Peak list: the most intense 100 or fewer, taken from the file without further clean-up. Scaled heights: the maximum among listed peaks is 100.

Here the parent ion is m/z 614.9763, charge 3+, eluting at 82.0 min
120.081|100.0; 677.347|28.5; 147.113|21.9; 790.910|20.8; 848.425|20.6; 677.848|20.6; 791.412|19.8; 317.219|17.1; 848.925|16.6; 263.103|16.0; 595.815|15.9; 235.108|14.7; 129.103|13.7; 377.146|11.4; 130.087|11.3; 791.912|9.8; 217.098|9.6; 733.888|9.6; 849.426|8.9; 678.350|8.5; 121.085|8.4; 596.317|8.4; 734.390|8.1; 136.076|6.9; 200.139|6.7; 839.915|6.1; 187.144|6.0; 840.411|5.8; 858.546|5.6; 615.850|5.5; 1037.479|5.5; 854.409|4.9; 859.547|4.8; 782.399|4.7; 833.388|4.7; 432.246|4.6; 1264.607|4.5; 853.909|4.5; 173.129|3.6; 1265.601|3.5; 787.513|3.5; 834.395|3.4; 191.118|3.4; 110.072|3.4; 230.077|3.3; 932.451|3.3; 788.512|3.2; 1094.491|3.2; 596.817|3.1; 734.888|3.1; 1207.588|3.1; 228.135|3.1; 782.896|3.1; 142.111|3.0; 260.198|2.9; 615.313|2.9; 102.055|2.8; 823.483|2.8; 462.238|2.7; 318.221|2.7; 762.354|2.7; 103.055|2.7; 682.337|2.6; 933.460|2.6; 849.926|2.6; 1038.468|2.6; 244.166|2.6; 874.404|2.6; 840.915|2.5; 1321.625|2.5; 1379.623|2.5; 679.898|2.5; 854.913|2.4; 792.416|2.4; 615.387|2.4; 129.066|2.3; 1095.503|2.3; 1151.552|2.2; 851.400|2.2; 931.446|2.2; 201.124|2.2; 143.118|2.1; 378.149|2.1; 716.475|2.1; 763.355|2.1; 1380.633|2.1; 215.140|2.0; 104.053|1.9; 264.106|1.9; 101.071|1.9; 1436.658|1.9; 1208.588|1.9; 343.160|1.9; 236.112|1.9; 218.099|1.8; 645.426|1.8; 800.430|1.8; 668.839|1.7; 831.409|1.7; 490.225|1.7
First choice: FDNLYGCRESLIDGIK
Reliability: 99%
Mods: none
Precursor mass error: +4.8 ppm
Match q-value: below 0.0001
Stretches of unproven order: G6-I12
Peaks accounted for: 102.055 Imm-E | 120.081 Imm-F | 121.085 Imm-F M+1 | 129.103 y1-H2O | 130.087 y1-NH3 | 136.076 Imm-Y | 147.113 y1 | 173.129 internal-SL-CO | 200.139 internal-NL-CO | 201.124 internal-SL | 228.135 internal-NL | 230.077 internal-DN | 235.108 a2 | 236.112 a2 M+1 | 260.198 y2 | 263.103 b2 | 264.106 b2 M+1 | 317.219 y3 | 318.221 y3 M+1 | 343.160 internal-DNL | 377.146 b3 | 378.149 b3 M+1 | 432.246 y4 | 462.238 a4 | 490.225 b4 | 595.815 y11++ | 596.317 y11++ M+1 | 596.817 y11++ M+2 | 668.839 y12-NH3++ | 677.347 y12++ | 677.848 y12++ M+1 | 678.350 y12++ M+2 | 733.888 y13++ | 734.390 y13++ M+1 | 734.888 y13++ M+2 | 782.399 y14-NH3++ | 782.896 y14-NH3++ M+1 | 790.910 y14++ | 791.412 y14++ M+1 | 791.912 y14++ M+2 | 792.416 y14++ M+3 | 848.425 y15++ | 848.925 y15++ M+1 | 849.426 y15++ M+2 | 849.926 y15++ M+3

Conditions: The material is from Mus musculus. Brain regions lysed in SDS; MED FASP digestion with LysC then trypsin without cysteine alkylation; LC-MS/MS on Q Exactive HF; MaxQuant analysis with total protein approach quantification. Experimental condition: strain: C57BL/10J; extract: SDS lysate, MED FASP LysC and trypsin digest. Protein digestion was performed with trypsin. These are HCD spectra acquired on Q Exactive HF.